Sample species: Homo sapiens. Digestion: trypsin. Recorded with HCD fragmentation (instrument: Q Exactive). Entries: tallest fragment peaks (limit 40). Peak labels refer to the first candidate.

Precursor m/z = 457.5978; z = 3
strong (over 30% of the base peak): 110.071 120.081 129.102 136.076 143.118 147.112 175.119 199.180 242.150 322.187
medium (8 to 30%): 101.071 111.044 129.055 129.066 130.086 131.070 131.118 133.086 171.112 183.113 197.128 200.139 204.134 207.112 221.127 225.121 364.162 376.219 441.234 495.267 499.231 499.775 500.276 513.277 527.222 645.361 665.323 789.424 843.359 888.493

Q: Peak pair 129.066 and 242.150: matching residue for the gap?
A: It works out to 113.084, which fits leucine or isoleucine (L/I) (residue mass 113.084).

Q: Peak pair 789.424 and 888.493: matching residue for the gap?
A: Peak-to-peak difference 99.069; matches valine (V), residue mass 99.068.

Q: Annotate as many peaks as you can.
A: 147.11 y1 +K; 376.22 y3 +TQ; 513.28 y4 +H; 789.42 y6 +YI; 888.49 y7 +V; 129.07 b2 +AG; 242.15 b3 +L; 129.10 y1-H2O; 130.09 y1-NH3; 495.27 y4-H2O; 499.78 y8-H2O++; 101.07 a2; 110.07 imm. H; 136.08 imm. Y; 500.28 y8-H2O++ isotope

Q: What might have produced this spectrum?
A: AGLLQVYIHTQK [0.99]

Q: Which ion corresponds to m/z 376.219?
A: That's y3 at m/z 376.219, in other words the last 3 residues (TQK), charge 1+.

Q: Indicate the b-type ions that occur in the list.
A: b2 and b3.

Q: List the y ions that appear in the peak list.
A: y1, y3, y4, y6 and y7.

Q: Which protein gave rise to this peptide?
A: Ribosomal RNA small subunit methyltransferase NEP1 (EMG1, Q92979), residues 103 to 114.